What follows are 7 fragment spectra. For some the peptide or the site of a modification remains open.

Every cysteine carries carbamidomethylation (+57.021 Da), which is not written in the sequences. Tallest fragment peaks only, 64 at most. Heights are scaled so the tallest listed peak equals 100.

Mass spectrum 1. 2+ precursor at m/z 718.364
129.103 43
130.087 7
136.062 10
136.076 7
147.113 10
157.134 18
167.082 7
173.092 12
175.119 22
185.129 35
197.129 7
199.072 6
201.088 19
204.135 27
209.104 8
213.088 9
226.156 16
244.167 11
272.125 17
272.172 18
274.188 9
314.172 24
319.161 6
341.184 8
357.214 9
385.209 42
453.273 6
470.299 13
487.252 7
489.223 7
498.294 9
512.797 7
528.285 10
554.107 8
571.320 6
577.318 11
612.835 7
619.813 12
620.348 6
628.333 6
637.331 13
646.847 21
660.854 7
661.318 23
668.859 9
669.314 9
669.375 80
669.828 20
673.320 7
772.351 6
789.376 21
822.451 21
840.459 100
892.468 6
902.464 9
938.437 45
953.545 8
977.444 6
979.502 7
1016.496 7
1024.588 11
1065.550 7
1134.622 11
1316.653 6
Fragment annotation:
  147.113 y1
  204.135 y2
  319.161 y3
  938.437 y8
  185.129 b2
  314.172 b3
  385.209 b4
  498.294 b5
  129.103 y1-H2O
  130.087 y1-NH3
  487.252 y5-H3PO4
  840.459 y8-H3PO4
  953.545 y9-H3PO4
  1024.588 y10-H3PO4
  512.797 y10-H3PO4 2+
  612.835 y12-H3PO4 2+
  1134.622 b11-H3PO4
  157.134 a2
  357.214 a4
  470.299 a5
  669.375 precursor-H3PO4 2+
  173.092 internal AE-CO
  201.088 internal AE
  226.156 internal PK
  272.125 internal AEA
Best match: LAEALPKQS[Phospho]VDGK
ID confidence: firm, 99%
Modifications: phosphorylation on S9 | Chemical formula: C59H103N16O23P | Intensity explained: 60%

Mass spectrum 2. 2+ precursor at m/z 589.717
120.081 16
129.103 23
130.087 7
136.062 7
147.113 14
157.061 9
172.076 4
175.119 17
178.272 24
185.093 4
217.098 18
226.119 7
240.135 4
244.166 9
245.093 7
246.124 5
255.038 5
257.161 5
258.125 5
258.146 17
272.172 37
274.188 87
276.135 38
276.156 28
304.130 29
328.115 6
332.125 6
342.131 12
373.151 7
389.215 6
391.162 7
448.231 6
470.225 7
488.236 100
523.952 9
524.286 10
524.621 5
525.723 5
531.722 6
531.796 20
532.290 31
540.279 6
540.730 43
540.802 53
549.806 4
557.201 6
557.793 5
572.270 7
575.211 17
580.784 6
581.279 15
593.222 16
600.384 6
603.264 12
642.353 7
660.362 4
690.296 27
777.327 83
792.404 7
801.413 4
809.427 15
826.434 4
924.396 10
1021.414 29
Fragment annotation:
  147.113 y1
  276.156 y2
  488.236 y4
  603.264 y5
  690.296 y6
  777.327 y7
  924.396 y8
  255.038 b2
  129.103 y1-H2O
  130.087 y1-NH3
  258.146 y2-H2O
  470.225 y4-H2O
  157.061 b2-H3PO4
  304.130 b3-H3PO4
  391.162 b4-H3PO4
  593.222 b6-H3PO4
  540.730 precursor-H3PO4 2+
  328.115 internal DPD
  342.131 internal PDE
  120.081 immonium F
Best match: SS[Phospho]FSSDPDEK
ID confidence: tentative, 50%
Competing matches: S[Phospho]SFSSDPDEK (tentative, 50%)

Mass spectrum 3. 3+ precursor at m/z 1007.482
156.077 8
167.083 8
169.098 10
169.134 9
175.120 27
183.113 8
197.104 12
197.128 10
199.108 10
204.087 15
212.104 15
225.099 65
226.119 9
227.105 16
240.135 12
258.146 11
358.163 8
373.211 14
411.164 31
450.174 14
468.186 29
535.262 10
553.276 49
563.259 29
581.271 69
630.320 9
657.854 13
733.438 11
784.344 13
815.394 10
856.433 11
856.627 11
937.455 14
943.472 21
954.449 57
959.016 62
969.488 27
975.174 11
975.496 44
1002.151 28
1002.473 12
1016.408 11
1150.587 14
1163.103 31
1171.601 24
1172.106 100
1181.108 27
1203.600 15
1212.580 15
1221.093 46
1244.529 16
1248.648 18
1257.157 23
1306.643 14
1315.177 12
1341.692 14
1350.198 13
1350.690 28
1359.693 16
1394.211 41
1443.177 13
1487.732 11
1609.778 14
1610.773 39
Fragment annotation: none made
Best match: not identified

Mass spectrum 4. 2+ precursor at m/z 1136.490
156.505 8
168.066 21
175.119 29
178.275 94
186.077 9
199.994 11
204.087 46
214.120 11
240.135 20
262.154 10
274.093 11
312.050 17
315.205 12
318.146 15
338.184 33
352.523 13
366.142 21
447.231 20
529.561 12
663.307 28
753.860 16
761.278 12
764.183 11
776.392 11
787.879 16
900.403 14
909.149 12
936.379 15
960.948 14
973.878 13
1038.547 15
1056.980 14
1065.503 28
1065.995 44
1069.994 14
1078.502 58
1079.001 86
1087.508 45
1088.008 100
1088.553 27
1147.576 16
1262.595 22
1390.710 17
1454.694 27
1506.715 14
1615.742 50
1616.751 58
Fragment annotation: none made
Best match: no peptide assigned

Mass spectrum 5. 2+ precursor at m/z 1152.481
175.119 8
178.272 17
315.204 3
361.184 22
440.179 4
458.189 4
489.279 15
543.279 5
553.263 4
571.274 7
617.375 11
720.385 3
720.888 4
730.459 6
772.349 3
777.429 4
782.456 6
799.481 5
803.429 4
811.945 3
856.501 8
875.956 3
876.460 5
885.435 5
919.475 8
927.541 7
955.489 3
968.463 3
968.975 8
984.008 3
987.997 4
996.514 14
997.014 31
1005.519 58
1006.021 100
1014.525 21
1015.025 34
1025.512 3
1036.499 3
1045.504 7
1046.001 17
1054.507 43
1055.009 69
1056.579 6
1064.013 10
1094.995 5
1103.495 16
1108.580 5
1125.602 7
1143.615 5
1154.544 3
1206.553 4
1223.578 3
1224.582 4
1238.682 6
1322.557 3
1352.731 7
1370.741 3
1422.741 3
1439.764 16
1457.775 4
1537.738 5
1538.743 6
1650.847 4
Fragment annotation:
  175.119 y1
  361.184 y3
  489.279 y4
  617.375 y5
  730.459 y6
  1025.512 y9
  799.481 y7-H3PO4
  856.501 y8-H3PO4
  927.541 y9-H3PO4
  1056.579 y10-H3PO4
  1143.615 y11-H3PO4
  1223.578 y11-H2O
  1370.741 y13-H3PO4
  1537.738 y14-H3PO4
  458.189 b5-H3PO4
  571.274 b6-H3PO4
  1103.495 precursor-H3PO4 2+
  1224.582 y11-H2O isotope
  1538.743 y14-H3PO4 isotope
Best match: T[Phospho]ASESIS[Phospho]NLSEAGS[Phospho]IKKGER
ID confidence: speculative, 30%
Competing matches: TAS[Phospho]ESIS[Phospho]NLSEAGS[Phospho]IKKGER (speculative, 20%); T[Phospho]ASESISNLS[Phospho]EAGS[Phospho]IKKGER (speculative, 15%); TASES[Phospho]IS[Phospho]NLSEAGS[Phospho]IKKGER (speculative, 15%)

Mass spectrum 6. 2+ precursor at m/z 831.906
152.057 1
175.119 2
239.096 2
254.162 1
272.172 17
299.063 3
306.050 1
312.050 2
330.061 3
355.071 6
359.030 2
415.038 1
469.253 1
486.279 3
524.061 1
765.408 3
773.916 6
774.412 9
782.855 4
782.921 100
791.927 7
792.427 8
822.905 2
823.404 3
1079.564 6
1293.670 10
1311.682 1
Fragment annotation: none made
Best match: no confident match

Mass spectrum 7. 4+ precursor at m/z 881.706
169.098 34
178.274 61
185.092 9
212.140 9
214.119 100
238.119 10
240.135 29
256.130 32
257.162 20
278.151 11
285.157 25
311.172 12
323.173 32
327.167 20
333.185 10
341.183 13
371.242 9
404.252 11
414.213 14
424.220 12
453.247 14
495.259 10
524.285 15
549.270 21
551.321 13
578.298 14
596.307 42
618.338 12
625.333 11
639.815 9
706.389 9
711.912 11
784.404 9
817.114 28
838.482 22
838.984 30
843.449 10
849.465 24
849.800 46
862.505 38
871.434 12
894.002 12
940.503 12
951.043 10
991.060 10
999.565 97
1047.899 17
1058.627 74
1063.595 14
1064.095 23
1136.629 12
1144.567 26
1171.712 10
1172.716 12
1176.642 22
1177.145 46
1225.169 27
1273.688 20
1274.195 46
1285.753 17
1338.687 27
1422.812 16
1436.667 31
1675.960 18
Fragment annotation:
  404.252 y4
  551.321 y5
  862.505 y8
  1058.627 y10
  1171.712 y11
  1285.753 y12
  1422.812 y13
  711.912 y13 2+
  1675.960 y16
  838.482 y16 2+
  951.043 y18 2+
  999.565 y19 2+
  1063.595 y21 2+
  1176.642 y23 2+
  1225.169 y24 2+
  817.114 y24 3+
  1273.688 y25 2+
  849.465 y25 3+
  214.119 b3
  285.157 b4
  453.247 b6
  524.285 b7
  625.333 b8
  894.002 y17-NH3 2+
  991.060 y19-NH3 2+
  257.162 a4
  169.098 internal AP
  240.135 internal AAP
  311.172 internal AAAP
  323.173 internal PPQ
  341.183 internal PAAT
  549.270 internal PPPEGA
  618.338 internal PGVHNL
  838.984 y16 2+ isotope
  849.800 y25 3+ isotope
  1064.095 y21 2+ isotope
  1172.716 y11 isotope
  1177.145 y23 2+ isotope
  1274.195 y25 2+ isotope
Best match: AAAAPAATTAT[Phospho]PPPEGAPPQPGVHNLPVPTLFGTVK
ID confidence: good, 85%
Competing matches: AAAAPAATT[Phospho]ATPPPEGAPPQPGVHNLPVPTLFGTVK (speculative, 10%)
Modifications: phosphorylation on T11 | Chemical formula: C157H248N41O49P | Intensity explained: 70%

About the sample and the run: Species listed for the study: Saccharomyces cerevisiae and Homo sapiens. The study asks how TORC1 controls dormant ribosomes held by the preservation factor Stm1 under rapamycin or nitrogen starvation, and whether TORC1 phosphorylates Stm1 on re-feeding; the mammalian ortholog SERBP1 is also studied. Instrument of acquisition: Orbitrap Fusion Lumos.